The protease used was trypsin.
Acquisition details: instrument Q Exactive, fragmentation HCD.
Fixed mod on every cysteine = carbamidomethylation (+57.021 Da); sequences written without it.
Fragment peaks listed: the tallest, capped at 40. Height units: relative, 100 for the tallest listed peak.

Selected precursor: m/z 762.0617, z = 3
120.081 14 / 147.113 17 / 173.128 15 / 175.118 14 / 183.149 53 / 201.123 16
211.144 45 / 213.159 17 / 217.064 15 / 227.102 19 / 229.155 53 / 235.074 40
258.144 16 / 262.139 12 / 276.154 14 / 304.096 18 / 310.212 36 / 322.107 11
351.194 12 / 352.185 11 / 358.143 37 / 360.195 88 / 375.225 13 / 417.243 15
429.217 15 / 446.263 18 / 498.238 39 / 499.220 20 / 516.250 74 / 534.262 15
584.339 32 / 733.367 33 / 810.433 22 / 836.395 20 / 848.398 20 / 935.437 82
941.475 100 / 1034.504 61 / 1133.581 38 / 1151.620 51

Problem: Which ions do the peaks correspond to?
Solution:
ion	m/z
y1	147.113
internal PL-CO	183.149
internal PL	211.144
internal LV	213.159
internal PE	227.102
y2-H2O	258.144
y2	276.154
internal PLV	310.212
internal PEM	358.143
y3	375.225
y4	446.263
b5	584.339
y7	733.367
b7	810.433
y8	848.398
y9	935.437
b8	941.475
y10	1034.504
y11	1133.581
b10	1151.620

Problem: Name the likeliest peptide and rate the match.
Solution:
* KIENVPEMPLVVSDSAEAVEK (confidence 0.99)